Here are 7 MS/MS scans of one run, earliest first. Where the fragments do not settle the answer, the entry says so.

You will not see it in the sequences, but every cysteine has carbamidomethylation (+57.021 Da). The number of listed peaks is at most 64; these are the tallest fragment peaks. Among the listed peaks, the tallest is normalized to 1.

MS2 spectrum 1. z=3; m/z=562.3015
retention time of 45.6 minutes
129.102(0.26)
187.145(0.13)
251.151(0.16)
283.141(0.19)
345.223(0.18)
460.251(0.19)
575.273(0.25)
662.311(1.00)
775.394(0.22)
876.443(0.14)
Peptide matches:
1) VKVAEPGQTLSDDVAR: 0.90
Fragment ions: 345.223 (y3 +VAR) | 460.251 (y4 +D) | 575.273 (y5 +D) | 662.311 (y6 +S) | 775.394 (y7 +L) | 876.443 (y8 +T) | 283.141 (int PGQ)

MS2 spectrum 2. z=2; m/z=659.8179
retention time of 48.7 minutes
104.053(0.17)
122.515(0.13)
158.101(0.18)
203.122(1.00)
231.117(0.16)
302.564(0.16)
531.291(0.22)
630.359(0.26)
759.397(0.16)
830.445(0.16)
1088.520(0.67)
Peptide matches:
1) MVEEAEVVEGAR: 0.90
Fragment ions: 531.291 (y5) | 630.359 (y6 +V) | 759.397 (y7 +E) | 830.445 (y8 +A) | 1088.520 (y10 +EE) | 231.117 (b2 +MV) | 203.122 (a2) | 104.053 (immonium M)

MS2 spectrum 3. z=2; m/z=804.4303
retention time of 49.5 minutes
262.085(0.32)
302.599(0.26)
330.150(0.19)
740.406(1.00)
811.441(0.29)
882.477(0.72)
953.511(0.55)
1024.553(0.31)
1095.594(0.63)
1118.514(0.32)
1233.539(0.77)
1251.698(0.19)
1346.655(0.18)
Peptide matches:
1) GIGEGVAAAAAPAPAQTR: 0.90
Fragment ions: 740.406 (y7) | 811.441 (y8 +A) | 882.477 (y9 +A) | 953.511 (y10 +A) | 1024.553 (y11 +A) | 1095.594 (y12 +A) | 1251.698 (y14 +GV)

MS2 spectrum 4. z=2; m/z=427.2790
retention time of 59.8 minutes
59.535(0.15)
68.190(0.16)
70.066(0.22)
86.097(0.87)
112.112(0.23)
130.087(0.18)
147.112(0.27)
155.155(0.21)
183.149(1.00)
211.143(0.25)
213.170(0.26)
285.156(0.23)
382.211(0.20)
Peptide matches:
1) QVGVPILK: 0.85
2) something unlisted: 0.15
Fragment ions: 147.112 (y1 +K) | 285.156 (b3 +QVG) | 130.087 (y1-NH3) | 183.149 (int PI-CO) | 211.143 (int PI) | 70.066 (immonium P) | 86.097 (immonium L/I)

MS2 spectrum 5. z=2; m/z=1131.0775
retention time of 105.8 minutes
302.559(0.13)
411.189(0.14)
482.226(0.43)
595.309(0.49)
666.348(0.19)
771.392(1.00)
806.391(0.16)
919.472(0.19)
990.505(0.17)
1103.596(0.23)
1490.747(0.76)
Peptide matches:
1) KGWDYGVIALSTQAPPSEALAS: 0.60
2) something unlisted: 0.40
Fragment ions: 771.392 (y8) | 806.391 (b7) | 919.472 (b8 +I) | 990.505 (b9 +A) | 1103.596 (b10 +L) | 1490.747 (b14) | 411.189 (int PPSE) | 482.226 (int PPSEA) | 595.309 (int PPSEAL)

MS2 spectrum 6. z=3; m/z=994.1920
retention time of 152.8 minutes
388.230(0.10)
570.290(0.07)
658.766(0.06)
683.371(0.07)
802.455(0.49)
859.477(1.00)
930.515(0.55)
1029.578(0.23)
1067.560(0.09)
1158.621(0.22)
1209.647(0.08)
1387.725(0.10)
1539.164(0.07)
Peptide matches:
1) ELAQQIVDGLAAVDGIASAEVAGPGFINVR: 0.90
Fragment ions: 388.230 (y3 +NVR) | 802.455 (y7) | 859.477 (y8 +G) | 930.515 (y9 +A) | 1029.578 (y10 +V) | 1158.621 (y11 +E) | 1387.725 (y14 +ASA) | 570.290 (b5) | 683.371 (b6 +I) | 1067.560 (b10) | 1209.647 (b12 +AA)

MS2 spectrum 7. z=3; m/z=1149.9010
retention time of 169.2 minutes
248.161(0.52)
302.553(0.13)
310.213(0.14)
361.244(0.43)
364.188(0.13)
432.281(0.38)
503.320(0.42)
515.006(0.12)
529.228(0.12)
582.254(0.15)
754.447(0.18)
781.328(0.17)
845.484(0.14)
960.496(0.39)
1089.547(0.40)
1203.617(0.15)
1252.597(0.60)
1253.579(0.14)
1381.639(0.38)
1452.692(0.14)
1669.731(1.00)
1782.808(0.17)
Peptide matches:
1) TTTADGAYPVLLVSYLIGCAEYEDENVAALTK: 0.90
Fragment ions: 248.161 (y2 +TK) | 361.244 (y3 +L) | 432.281 (y4 +A) | 503.320 (y5 +A) | 845.484 (y8 +ENV) | 960.496 (y9 +D) | 1089.547 (y10 +E) | 1252.597 (y11 +Y) | 1381.639 (y12 +E) | 1452.692 (y13 +A) | 1669.731 (y15 +GC) | 1782.808 (y16 +I) | 781.328 (b8) | 1203.617 (b12) | 529.228 (b6-H2O) | 310.213 (int PVL) | 364.188 (int SYL)

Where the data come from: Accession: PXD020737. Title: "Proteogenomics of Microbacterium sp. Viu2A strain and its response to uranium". Sample source (organism): Microbacterium sp. Experimental condition: strain: Viu2A. Protease used: trypsin. Measurements were performed with Q Exactive HF as the instrument.